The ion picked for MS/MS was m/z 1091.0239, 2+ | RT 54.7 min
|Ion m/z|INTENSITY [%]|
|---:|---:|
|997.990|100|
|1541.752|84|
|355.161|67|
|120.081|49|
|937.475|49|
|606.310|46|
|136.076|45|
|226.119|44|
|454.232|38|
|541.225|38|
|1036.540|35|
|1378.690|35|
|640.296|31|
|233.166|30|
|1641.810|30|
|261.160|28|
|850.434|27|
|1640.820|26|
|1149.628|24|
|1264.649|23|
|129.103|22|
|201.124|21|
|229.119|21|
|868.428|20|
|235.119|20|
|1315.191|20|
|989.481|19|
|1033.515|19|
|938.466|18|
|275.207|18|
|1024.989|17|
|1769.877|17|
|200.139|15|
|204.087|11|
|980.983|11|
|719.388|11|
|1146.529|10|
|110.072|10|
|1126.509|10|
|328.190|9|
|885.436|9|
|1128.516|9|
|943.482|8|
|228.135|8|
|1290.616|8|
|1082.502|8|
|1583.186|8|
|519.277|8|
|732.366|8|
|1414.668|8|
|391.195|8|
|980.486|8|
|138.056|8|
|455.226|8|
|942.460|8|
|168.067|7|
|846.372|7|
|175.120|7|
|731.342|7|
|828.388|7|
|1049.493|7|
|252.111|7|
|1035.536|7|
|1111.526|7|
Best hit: DAPQEVYNDIVSMISEDKK, firm, 99%
PTMs: none
Precursor error: +1.2 ppm
Intensity explained: 70%
Bond coverage: 15 of 18
Species: Homo sapiens
Fragment assignments: 129.103 = y1-H2O; 136.076 = imm(Y); 201.124 = internal IS; 226.119 = internal PQ; 229.119 = internal EV; 275.207 = y2; 328.190 = internal DIV; 355.161 = internal PQE; 454.232 = internal PQEV; 519.277 = y4; 541.225 = b5; 606.310 = y5; 640.296 = b6; 719.388 = y6; 850.434 = y7; 885.436 = y15++; 937.475 = y8; 989.481 = y17-NH3++; 997.990 = y17++; 1024.989 = y18-NH3++; 1033.515 = y18++; 1036.540 = y9; 1082.502 = p-NH3++; 1149.628 = y10; 1264.649 = y11; 1378.690 = y12; 1541.752 = y13; 1640.820 = y14; 1641.810 = y14 isotope; 1769.877 = y15

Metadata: This sample is of Homo sapiens origin. The peptide ions were fragmented by HCD.